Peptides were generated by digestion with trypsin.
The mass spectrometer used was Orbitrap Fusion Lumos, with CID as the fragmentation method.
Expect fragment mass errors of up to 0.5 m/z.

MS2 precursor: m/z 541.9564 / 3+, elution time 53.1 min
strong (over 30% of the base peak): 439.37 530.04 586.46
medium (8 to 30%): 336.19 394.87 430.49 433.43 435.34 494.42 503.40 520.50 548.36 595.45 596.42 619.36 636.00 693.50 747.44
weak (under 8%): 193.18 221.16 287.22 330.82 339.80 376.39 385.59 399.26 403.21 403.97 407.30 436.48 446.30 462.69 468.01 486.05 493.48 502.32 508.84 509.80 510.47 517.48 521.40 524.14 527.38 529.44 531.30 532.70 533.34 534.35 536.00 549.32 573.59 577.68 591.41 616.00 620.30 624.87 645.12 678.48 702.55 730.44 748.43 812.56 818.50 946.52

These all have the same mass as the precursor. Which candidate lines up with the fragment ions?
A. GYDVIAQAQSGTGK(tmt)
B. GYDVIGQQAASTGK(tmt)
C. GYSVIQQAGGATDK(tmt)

A, i.e. GYDVIAQAQSGTGK(tmt). b and y ion matches: 20 for A, 12 for B and 5 for C.

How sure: firm
Ions assigned: 530.04 y9-18^2 | 586.46 y10-18^2 | 439.37 y7^2 | 435.34 b4 | 494.42 y8-18^2 | 747.44 b7 | 430.49 y7-18^2 | 693.50 y12-18^2 | 548.36 b5 | 619.36 b6 | 503.40 y8^2 | 636.00 y11-18^2 | 433.43 y2 | 595.45 y10^2 | 336.19 b3 | 407.30 a4 | 818.50 b8 | 376.39 y1 | 403.97 y6^2 | 591.41 y4 | 678.48 y5 | 534.35 y3 | 748.43 b7 13C | 221.16 b2 | 946.52 b9 | 193.18 a2 | 436.48 b4 13C | 645.12 y11^2 | 624.87 b13^2 | 620.30 b6 13C | 549.32 b5 13C